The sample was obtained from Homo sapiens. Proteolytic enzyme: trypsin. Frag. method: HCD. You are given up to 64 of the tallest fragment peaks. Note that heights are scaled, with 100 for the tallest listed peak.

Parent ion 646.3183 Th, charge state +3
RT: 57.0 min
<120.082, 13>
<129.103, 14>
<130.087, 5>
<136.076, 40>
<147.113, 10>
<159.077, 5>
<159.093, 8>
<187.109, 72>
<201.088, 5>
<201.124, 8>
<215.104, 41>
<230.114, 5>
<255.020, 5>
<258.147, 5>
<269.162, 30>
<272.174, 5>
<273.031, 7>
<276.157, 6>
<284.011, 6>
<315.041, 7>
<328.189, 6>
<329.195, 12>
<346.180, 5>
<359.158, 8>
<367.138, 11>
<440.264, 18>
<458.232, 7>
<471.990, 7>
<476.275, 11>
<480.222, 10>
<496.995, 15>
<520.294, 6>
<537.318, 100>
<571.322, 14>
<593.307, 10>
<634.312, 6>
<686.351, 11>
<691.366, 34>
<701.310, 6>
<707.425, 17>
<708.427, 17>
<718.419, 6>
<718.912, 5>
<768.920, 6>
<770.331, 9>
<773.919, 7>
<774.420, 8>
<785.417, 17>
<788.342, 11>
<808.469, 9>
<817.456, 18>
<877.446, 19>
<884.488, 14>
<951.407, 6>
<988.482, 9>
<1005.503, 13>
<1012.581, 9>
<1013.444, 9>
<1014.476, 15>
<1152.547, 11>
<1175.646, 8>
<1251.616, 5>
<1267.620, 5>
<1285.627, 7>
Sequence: DVLSAAEVM(+15.99)QWSQSLEK
Match probability: 0.99
PTMs: oxidation on M9
Molecular formula: C83H133N21O30S
Monoisotopic mass: 1935.9248 Da
Mass error: +4.3 ppm
Backbone bonds with an ion: 10 of 16
Taxon: Homo sapiens
Observed mass: 1935.933 Da
Assignments:
187.109  a2
215.104  b2
691.366  y6
877.446  y7
129.103  y1-H2O
1005.503  y8
476.275  y4
1152.547  y9
147.113  y1
988.482  y8-NH3
159.093  immonium W
359.158  int SAAE
276.157  y2
328.189  b3
258.147  y2-H2O
1251.616  y10
130.087  y1-NH3
230.114  int SAA